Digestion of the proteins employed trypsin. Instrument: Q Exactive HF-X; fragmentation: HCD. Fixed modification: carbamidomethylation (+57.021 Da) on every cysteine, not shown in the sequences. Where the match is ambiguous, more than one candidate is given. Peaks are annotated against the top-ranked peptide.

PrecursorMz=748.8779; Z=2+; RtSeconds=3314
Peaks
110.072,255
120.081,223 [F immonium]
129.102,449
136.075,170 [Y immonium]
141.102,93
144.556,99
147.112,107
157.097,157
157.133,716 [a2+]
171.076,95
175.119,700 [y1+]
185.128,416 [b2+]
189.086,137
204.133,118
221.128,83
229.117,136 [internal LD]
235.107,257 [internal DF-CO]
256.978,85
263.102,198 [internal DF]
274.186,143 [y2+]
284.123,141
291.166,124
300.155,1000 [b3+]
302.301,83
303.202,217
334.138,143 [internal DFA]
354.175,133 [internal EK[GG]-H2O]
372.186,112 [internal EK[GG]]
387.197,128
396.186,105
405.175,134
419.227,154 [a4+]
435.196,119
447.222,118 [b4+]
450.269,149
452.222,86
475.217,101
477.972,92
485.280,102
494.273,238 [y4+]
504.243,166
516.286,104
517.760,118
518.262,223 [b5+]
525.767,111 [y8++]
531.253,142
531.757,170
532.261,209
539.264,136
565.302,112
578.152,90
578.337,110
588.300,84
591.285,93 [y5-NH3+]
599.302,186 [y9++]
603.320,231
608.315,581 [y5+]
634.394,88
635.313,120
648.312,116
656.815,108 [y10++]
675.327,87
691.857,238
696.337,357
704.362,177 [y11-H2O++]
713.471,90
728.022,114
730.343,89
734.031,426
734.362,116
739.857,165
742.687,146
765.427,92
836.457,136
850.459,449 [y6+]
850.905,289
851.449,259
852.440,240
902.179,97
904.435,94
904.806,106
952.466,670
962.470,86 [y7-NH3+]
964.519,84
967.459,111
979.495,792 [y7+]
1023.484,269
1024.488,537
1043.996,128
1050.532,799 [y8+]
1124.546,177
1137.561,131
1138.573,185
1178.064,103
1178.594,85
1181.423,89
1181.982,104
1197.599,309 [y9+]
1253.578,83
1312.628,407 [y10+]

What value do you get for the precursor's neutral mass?
Evaluating 2 × (m/z − 1.00728) gives 1495.741 Da.

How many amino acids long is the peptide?
Residue count: 12.

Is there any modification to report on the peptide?
Yes. Modification list: a diglycine remnant of ubiquitin on K7.

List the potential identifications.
{"ALDFAEK[GG]NGYVR": "very strong"}

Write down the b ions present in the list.
b2, b3, b4 and b5.

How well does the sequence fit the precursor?
That is an error of -0.5 ppm, since the calculated m/z is 748.8782.